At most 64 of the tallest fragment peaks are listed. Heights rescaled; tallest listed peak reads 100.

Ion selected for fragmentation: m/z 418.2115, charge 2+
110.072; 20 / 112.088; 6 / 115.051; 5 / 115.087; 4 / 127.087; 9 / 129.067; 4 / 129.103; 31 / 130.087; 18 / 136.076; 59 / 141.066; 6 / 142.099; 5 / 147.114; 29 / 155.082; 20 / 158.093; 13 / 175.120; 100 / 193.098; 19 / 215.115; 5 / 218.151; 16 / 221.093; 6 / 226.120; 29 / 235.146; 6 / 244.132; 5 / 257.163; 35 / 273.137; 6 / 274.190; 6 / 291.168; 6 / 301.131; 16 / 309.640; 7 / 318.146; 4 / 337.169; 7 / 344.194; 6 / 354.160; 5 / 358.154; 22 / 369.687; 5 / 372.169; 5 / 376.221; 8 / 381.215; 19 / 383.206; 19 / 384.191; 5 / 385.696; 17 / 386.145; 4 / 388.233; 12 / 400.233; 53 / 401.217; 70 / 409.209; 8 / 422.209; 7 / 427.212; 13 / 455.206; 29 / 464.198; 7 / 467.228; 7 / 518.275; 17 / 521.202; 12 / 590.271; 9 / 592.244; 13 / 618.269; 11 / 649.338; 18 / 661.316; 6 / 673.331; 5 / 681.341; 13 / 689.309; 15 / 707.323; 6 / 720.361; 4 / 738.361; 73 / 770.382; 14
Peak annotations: 738.361 (y6); 136.076 (Y immonium); 129.103 (y1-H2O); 147.114 (y1); 455.206 (b4); 358.154 (int. GYH); 110.072 (H immonium); 155.082 (b2); 381.215 (y3); 130.087 (y1-NH3); 518.275 (y4); 218.151 (y2); 689.309 (b6); 427.212 (a4); 681.341 (y5); 618.269 (b5); 127.087 (a2); 590.271 (a5); 409.209 (parent-H2O++); 309.640 (b5++); 464.198 (int. YHY); 661.316 (a6); 369.687 (y6++); 372.169 (int. HYA); 318.146 (b3)
Sequence: PGYHYAK (confidence 0.99)
Modified residues: none | Chemical formula: C40H54N10O10 | Theoretical neutral mass: 834.4024 Da | Matched intensity: 45% | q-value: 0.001 | Taxon: Acididesulfobacillus acetoxydans | Precursor neutral mass: 834.408 Da | Termini: one end was not made by the enzyme

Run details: Source species: Acididesulfobacillus acetoxydans. Conditions of this sample: strain: DSM 29876; material: cells; medium: anoxic basal medium with glycerol and yeast extract; time: mid-exponential phase; treatment: nitrate as electron acceptor (20 mM nitrate). Digested with trypsin. Acquisition: HCD on Orbitrap Exploris 480.